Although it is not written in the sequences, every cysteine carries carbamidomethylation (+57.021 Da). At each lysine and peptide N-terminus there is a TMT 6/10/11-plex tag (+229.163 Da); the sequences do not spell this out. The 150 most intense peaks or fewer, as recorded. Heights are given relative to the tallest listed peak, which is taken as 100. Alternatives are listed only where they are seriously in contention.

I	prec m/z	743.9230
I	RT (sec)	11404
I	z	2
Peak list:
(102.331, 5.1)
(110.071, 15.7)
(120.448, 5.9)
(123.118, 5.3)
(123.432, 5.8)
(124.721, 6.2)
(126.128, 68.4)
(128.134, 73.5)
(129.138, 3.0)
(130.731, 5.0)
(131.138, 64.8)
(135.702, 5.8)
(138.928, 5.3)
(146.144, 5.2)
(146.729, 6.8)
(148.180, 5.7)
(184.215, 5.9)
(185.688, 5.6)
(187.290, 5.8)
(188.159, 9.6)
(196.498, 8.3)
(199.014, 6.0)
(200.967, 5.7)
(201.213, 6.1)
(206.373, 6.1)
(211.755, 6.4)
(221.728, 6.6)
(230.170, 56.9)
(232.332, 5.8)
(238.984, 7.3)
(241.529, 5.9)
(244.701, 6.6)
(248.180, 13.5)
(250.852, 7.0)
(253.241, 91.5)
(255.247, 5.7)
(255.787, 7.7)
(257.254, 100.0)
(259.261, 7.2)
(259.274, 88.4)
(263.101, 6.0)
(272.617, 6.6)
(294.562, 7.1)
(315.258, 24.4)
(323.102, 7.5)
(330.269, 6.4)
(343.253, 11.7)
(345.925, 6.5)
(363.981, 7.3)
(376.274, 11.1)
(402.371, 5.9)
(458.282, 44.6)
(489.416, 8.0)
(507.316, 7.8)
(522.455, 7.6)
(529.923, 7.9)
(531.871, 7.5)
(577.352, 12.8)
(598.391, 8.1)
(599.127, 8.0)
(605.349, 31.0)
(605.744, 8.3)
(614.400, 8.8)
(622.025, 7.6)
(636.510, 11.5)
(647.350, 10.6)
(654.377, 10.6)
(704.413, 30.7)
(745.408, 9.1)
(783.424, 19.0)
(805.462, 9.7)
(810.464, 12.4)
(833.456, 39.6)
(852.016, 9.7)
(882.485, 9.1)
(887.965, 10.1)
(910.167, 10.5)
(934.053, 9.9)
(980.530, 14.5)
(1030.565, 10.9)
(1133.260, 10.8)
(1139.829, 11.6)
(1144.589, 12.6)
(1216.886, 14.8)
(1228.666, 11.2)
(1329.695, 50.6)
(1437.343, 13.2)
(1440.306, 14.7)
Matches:
1) IDFVEFMK, probability 99%
Molecular formula: C65[13C]8H113N11[15N]2O17S; Calculated monoisotopic mass: 1485.8307 Da; Error: +0.5 ppm; Share of listed intensity explained: 40%; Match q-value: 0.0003; Protein's organism: Mytilus galloprovincialis; Observed mass: 1485.831 Da; Order taken from the database: none
Annotation:
126.128 → tag reporter
128.134 → tag reporter
129.138 → tag reporter
131.138 → tag reporter
230.170 → intact tag
315.258 → a_1
343.253 → b_1
376.274 → y_1
458.282 → b_2
507.316 → y_2
577.352 → a_3
605.349 → b_3
654.377 → y_3
704.413 → b_4
783.424 → y_4
805.462 → a_5
833.456 → b_5
882.485 → y_5
980.530 → b_6
1144.589 → y_7

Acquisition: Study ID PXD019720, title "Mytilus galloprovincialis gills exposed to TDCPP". The sample was obtained from Mytilus galloprovincialis. Recorded for this sample: run type: fraction series; material: gills; mixed conditions: control, solvent control (acetone) and TDCPP 10 µg/L at 7 and 28 days; extract: high pH reversed-phase peptide fraction; fraction: fraction 6. The digest was prepared with trypsin. Measured on LTQ Orbitrap Elite.